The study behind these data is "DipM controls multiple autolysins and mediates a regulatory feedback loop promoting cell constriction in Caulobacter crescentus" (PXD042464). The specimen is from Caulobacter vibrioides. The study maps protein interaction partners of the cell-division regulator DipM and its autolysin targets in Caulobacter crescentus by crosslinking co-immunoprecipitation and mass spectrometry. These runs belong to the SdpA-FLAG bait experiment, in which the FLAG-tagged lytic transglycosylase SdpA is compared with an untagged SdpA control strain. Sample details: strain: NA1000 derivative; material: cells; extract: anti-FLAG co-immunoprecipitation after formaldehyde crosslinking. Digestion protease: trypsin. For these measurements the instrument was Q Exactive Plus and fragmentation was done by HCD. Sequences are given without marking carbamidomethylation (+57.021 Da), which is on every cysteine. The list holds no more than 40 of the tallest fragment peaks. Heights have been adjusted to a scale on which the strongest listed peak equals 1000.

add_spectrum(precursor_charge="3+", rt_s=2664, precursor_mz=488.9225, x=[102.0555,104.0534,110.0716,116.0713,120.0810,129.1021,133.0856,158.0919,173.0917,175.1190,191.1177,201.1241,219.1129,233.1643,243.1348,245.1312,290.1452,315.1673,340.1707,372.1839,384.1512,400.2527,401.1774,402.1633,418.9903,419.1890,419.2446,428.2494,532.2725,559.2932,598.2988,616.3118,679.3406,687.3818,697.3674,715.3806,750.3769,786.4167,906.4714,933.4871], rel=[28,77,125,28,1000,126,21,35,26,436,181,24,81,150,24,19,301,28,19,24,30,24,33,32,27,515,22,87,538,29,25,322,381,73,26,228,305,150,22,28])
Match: KGELMGVAFIEDR, 0.99
Mass error: +1.0 ppm | Cleavages seen: 10 of 12 | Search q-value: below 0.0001 | Species: Caulobacter vibrioides | Observed mass: 1463.746 Da | Order not shown by the fragments: K1-E3
Peaks accounted for:
120.0810	imm(F)
532.2725	y4
419.1890	y3
175.1190	y1
679.3406	y5
616.3118	b6
750.3769	y6
290.1452	y2
715.3806	b7
191.1177	int AF-CO
786.4167	b8
428.2494	b4
219.1129	int AF
104.0534	imm(M)
687.3818	a7
158.0919	y1-NH3
401.1774	y3-H2O
402.1633	y3-NH3
559.2932	b5
315.1673	b3
102.0555	imm(E)
933.4871	b9
697.3674	b7-H2O
598.2988	b6-H2O
243.1348	int EL
400.2527	a4
906.4714	y8
245.1312	int LM
340.1707	y5 2+